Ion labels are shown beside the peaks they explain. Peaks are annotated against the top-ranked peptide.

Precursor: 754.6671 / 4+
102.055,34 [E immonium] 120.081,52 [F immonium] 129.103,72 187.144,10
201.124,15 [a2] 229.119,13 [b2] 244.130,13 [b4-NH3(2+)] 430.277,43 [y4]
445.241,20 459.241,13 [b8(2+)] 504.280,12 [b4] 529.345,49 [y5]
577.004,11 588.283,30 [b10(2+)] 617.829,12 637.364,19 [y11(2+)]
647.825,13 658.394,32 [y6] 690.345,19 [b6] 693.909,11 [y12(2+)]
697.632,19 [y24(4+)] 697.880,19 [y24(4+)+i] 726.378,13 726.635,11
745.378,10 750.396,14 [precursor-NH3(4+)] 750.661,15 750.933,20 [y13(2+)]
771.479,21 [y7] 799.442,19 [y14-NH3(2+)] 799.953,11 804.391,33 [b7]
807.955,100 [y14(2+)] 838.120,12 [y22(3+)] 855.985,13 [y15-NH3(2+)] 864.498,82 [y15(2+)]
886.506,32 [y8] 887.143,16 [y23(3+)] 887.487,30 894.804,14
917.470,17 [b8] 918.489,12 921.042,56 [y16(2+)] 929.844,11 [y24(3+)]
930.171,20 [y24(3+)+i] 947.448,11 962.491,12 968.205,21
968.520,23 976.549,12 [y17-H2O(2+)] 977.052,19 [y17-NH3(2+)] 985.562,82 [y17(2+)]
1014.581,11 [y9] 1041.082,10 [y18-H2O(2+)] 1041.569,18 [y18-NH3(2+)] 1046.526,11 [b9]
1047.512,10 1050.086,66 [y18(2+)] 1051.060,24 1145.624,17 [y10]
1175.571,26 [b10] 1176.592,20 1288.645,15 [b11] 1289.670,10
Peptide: IDKFADNLEELINNLKMKDLEVGVVR (prob. 0.99)
Chemical formula: C133H223N35O42S
Monoisotopic mass: 3014.6111 Da
Precursor mass error: +9.4 ppm
Cleavages seen: 20 of 25
Protein match: Bifunctional NADP phosphatase/NAD kinase (MMP1489, Q6LX63)
Residues: 109-134
Taxon: Methanococcus maripaludis
Observed mass: 3014.639 Da

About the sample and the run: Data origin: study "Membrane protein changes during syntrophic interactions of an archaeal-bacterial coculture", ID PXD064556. The study covers Nitratidesulfovibrio vulgaris str. Hildenborough and Methanococcus maripaludis S2. Protein digestion was performed with trypsin. Spectra were acquired by HCD fragmentation; the instrument was Orbitrap Exploris 480.